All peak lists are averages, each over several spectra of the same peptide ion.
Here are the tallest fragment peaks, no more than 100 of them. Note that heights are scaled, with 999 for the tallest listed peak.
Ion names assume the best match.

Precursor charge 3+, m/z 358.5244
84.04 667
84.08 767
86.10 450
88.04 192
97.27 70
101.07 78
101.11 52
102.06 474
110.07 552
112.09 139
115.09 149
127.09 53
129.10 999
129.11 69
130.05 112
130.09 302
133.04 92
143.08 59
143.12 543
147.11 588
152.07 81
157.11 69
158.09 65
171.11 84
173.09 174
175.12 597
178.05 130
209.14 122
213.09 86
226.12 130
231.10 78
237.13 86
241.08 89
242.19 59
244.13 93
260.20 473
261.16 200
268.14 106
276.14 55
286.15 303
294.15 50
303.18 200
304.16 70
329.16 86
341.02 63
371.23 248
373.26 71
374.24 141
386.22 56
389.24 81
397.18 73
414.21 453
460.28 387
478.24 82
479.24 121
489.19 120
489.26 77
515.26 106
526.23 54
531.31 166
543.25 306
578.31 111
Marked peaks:
147.11 → y1
260.20 → y2
389.24 → y3
460.28 → y4
531.31 → y5
286.15 → b2
414.21 → b3
543.25 → b4
129.10 → y1-H2O
130.09 → y1-NH3
242.19 → y2-H2O
371.23 → y3-H2O
268.14 → b2-H2O
397.18 → b3-NH3
526.23 → b4-NH3
129.11 → a1
386.22 → a3
515.26 → a4
84.04 → immonium E-H2O
84.08 → immonium K-NH3
86.10 → immonium L/I
101.07 → immonium Q
101.11 → immonium K
102.06 → immonium E
112.09 → immonium R-NH3
Proposed sequence: REQEAAELK
Match confidence: 99%
Alternatives: n/a
Modifications: none | Explained intensity: 59% | Protein: Translation initiation factor IF-2 (infB, P0A705) | Organism: Escherichia coli

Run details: Taxon: Escherichia coli. Tandem mass spectra were obtained by HCD.